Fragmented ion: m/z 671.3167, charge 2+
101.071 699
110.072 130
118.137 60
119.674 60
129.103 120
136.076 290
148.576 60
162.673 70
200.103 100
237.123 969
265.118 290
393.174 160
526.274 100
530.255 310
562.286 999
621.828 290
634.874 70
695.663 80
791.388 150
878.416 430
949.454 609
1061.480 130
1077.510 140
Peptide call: TYQASTQPGSSSK, probable
Formula: C55H88N16O23 | Calculated monoisotopic mass: 1340.6208 Da | Precursor mass error: -1.5 ppm | Intensity explained: 83% | Species: Mus musculus | Measured neutral mass: 1340.619 Da | Residues whose order the peaks leave open: T1-Y2, T6-Q7, P8-K13
Peak assignments:
562.286,y6
237.123,a2
101.071,imm Q
949.454,y10
878.416,y9
530.255,y11-H2O^2
136.076,imm Y
265.118,b2
393.174,b3
791.388,y8
1077.510,y11
129.103,y1-H2O
200.103,internal QA

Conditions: The sample originates from Mus musculus. Sample conditions: material: brain. The proteins were cleaved with trypsin. The instrument was Q Exactive.